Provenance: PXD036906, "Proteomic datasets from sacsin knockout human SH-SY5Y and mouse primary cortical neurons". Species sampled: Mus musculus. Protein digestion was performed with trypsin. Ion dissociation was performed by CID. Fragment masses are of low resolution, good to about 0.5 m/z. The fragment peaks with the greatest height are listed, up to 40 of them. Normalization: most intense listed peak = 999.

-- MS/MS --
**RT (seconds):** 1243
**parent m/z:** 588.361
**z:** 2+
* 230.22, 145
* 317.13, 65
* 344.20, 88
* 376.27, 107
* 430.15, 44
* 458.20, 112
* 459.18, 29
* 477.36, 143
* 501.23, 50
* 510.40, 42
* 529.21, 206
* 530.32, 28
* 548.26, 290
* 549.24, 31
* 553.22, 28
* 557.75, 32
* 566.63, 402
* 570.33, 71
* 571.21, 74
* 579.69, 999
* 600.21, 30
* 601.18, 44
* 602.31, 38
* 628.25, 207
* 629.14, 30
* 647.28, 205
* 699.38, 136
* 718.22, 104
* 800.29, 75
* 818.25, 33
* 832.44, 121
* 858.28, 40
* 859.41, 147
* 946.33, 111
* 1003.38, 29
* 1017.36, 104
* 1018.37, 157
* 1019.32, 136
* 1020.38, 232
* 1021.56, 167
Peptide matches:
1. (+229.16)-NNAVATK(+229.16) (0.99)
Modifications: a TMT 6/10/11-plex tag on the N-terminus and a TMT 6/10/11-plex tag on K7
Elemental formula: C45[13C]8H92N12[15N]2O15
Bond coverage: 6 of 6
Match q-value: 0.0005
Protein match: Outer kinetochore KNL1 complex subunit ZWINT (Zwint, Q9CQU5)
Neutral mass: 1174.707 Da
Peak annotations: 579.69 = precursor-H2O^2+; 548.26 = y3; 628.25 = b4; 529.21 = b3; 647.28 = y4; 477.36 = y2; 699.38 = b5; 832.44 = y6; 458.20 = b2; 376.27 = y1; 718.22 = y5; 344.20 = b1; 800.29 = b6; 501.23 = a3; 430.15 = a2; 549.24 = y3 isotope; 600.21 = a4; 629.14 = b4 isotope